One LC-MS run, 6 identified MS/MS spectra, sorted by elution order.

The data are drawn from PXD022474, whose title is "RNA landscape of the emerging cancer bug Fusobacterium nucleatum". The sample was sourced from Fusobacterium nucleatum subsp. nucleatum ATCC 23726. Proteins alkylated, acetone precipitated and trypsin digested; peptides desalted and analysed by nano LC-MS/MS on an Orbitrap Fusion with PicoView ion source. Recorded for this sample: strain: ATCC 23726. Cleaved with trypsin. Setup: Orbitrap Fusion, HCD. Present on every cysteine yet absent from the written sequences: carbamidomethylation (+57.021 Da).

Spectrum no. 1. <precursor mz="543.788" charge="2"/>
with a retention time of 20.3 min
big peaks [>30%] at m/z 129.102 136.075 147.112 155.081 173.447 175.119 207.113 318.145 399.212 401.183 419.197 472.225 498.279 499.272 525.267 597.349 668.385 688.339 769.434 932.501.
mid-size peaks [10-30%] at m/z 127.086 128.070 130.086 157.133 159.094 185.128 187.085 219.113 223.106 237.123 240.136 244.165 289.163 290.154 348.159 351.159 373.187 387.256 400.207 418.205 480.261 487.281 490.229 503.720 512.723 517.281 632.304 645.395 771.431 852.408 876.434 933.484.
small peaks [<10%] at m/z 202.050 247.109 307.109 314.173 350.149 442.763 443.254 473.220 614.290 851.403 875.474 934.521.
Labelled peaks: a2 (127.09) | immonium Y (136.08) | b2 (155.08) | y1 (175.12) | a3 (290.15) | b3 (318.15) | y3 (399.21) | b4-H2O (401.18) | b4 (419.20) | b5-H2O (472.23) | y4-H2O (480.26) | b5 (490.23) | y4 (498.28) | y5 (597.35) | y6 (668.39) | y7 (769.43) | y8 (932.50)
Best match: [+26.0157]-AGYTAVVSHR
Match confidence: strong
Runners-up: none
Bonds covered: 7 of 9; Source protein: Enolase (eno, Q8RI55); Protein positions: 363-372; Measured neutral mass: 1085.561 Da

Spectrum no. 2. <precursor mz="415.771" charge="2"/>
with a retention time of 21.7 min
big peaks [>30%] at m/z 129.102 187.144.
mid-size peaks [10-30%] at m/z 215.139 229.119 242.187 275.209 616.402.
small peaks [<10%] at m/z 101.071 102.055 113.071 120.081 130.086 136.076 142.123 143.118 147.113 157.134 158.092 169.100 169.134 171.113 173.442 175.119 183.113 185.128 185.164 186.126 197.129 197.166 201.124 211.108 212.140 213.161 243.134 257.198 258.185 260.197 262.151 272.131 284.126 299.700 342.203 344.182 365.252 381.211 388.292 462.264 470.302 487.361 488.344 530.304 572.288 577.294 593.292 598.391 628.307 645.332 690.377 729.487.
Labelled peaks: immonium E (102.06) | y1-H2O (129.10) | y1-NH3 (130.09) | y1 (147.11) | int(VL-CO) (185.16) | a2 (187.14) | b2-H2O (197.13) | int(EV-CO) (201.12) | int(EV-H2O) (211.11) | int(VL) (213.16) | b2 (215.14) | int(EV) (229.12) | int(LK) (242.19) | int(LE) (243.13) | y2-H2O (257.20) | y2 (275.21) | y5-H2O²⁺ (299.70) | int(LEV) (342.20) | b3 (344.18) | y6²⁺ (365.25) | y3 (388.29) | y4 (487.36) | y5-H2O (598.39) | y5 (616.40) | y6 (729.49)
Best match: TLEVLKK
Match confidence: very strong
Runners-up: none
Bonds covered: 6 of 6; Source protein: glycerophosphodiester phosphodiesterase (glpQ, D5REY0); Protein positions: 183-189; Measured neutral mass: 829.527 Da

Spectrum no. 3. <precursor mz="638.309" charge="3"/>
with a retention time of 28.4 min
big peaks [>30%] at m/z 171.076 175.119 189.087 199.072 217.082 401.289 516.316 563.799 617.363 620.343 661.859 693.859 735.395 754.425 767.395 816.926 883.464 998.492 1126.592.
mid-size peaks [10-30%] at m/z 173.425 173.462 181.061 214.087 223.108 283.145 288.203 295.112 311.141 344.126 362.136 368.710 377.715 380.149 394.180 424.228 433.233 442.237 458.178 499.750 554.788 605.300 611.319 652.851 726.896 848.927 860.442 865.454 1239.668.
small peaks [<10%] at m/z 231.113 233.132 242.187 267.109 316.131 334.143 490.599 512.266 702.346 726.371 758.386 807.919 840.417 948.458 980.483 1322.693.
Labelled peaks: y1 (175.12) | a2 (189.09) | b2-H2O (199.07) | b2 (217.08) | int(LK) (242.19) | int(EH) (267.11) | int(YF-CO) (283.15) | y2 (288.20) | int(FM[+15.9949]) (295.11) | int(YF) (311.14) | b3-H2O (362.14) | y6-H2O²⁺ (368.71) | y6²⁺ (377.72) | b3 (380.15) | y3 (401.29) | y7-H2O²⁺ (433.23) | y7²⁺ (442.24) | int(YFM[+15.9949]) (458.18) | y8²⁺ (499.75) | y4 (516.32) | y9-H2O²⁺ (554.79) | y9²⁺ (563.80) | y5 (617.36) | y10²⁺ (620.34) | y11-CH4SO²⁺ (661.86) | y11²⁺ (693.86) | y12-CH4SO²⁺ (735.40) | y6 (754.43) | y12-H2O²⁺ (758.39) | y12²⁺ (767.40) | y13-CH4SO²⁺ (816.93) | y13-NH3²⁺ (840.42) | y13²⁺ (848.93) | y7-H2O (865.45) | y7 (883.46) | y8-H2O (980.48) | y8 (998.49) | y9 (1126.59) | y10 (1239.67)
Best match: [+42.0106]-SSYFM[+15.9949]LKDEHTDLLR
Match confidence: strong
Runners-up: none
Bonds covered: 13 of 14; Source protein: 2-hydroxyglutaryl-CoA dehydratase D-component (hgdB, D5RC19); Protein positions: 202-216; Measured neutral mass: 1911.905 Da

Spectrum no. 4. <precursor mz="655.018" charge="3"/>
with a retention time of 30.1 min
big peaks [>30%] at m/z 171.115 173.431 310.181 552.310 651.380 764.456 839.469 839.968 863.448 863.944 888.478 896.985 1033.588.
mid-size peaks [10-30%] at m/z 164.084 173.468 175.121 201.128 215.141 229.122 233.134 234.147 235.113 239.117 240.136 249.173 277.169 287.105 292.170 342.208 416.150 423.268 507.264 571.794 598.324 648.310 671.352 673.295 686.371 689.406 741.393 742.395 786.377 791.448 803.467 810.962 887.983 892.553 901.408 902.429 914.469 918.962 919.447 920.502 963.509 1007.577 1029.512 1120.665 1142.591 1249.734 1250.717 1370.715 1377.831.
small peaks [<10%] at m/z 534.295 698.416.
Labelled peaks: b2 (171.12) | int(N[+0.9840]GN) (287.11) | y2-H2O (292.17) | y2 (310.18) | int(LVE) (342.21) | int(N[+0.9840]GNE) (416.15) | y3 (423.27) | y4-H2O (534.30) | y4 (552.31) | y15³⁺ (598.32) | y5 (651.38) | y11²⁺ (689.41) | y6 (764.46) | y13²⁺ (810.96) | y14²⁺ (839.47) | y14²⁺+i (839.97) | y15-H2O²⁺ (887.98) | y15-NH3²⁺ (888.48) | y7 (892.55) | y15²⁺ (896.99) | y8 (1007.58) | y9 (1120.67) | y10 (1249.73) | y11 (1377.83)
Best match: GLN[+0.9840]GNEKELDKLVEIYK
Match confidence: strong
Runners-up: none
Bonds covered: 13 of 16; Source protein: Biotin synthase (bioB, Q8REU0); Protein positions: 152-168; Measured neutral mass: 1962.032 Da

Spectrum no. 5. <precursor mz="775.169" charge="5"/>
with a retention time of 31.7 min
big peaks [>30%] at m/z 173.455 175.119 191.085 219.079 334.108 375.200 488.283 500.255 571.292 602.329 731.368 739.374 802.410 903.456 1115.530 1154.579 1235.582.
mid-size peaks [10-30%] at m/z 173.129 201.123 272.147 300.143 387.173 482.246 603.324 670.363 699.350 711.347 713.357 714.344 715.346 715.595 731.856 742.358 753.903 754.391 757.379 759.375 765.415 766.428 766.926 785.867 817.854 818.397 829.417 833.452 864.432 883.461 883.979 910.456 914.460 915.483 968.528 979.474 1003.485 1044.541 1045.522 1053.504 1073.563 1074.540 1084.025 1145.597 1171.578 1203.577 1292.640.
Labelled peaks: y1 (175.12) | a2 (191.09) | b2 (219.08) | b3 (334.11) | y3 (375.20) | y4 (488.28) | y9-NH3²⁺ (500.26) | y5 (602.33) | y6-H2O (713.36) | y6-NH3 (714.34) | y6 (731.37) | y20³⁺ (757.38) | y7 (802.41) | y8 (903.46) | y10 (1073.56)
Best match: M[+15.9949]ADLTMKDHMILDALTDAYHN[+0.9840]IHMGITAENIAER
Match confidence: strong
Runners-up: none
Bonds covered: 11 of 33; Source protein: Acetyl-CoA C-acetyltransferase (atoB, D5RE94); Protein positions: 135-168; Measured neutral mass: 3870.809 Da

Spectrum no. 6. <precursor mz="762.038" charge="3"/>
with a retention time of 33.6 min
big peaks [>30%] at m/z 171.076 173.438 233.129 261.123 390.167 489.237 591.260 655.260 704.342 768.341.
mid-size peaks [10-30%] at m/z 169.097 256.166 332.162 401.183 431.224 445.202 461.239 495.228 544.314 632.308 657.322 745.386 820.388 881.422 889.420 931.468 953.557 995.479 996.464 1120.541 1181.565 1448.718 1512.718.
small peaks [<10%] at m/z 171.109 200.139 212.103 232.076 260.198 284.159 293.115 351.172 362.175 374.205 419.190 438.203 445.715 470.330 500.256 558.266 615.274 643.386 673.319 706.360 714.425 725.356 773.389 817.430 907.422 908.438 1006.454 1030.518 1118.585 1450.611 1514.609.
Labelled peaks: b2 (171.08) | a3 (256.17) | b3 (284.16) | int(PAY) (332.16) | y3 (351.17) | y4-CH4SO (374.21) | int(PYE) (390.17) | int(PAYS) (419.19) | y5-CH4SO (431.22) | y4 (438.20) | y9-H2O²⁺ (489.24) | y5 (495.23) | y6-CH4SO (591.26) | int(PAYSVN) (632.31) | y6 (655.26) | int(PYEVPA) (657.32) | b6 (673.32) | y7-CH4SO (704.34) | y7 (768.34) | y8-CH4SO (817.43) | y8 (881.42) | y9-CH4SO (931.47) | y9 (995.48) | y11 (1181.57) | y14-CH4SO (1448.72) | y14 (1512.72)
Best match: [+42.0106]-AGIPYEVPAYSVNIICGSGM[+15.9949]K
Match confidence: strong
Runners-up: none
Bonds covered: 12 of 20; Source protein: Acetyl-CoA C-acetyltransferase (atoB, D5RE94); Protein positions: 73-93; Measured neutral mass: 2283.092 Da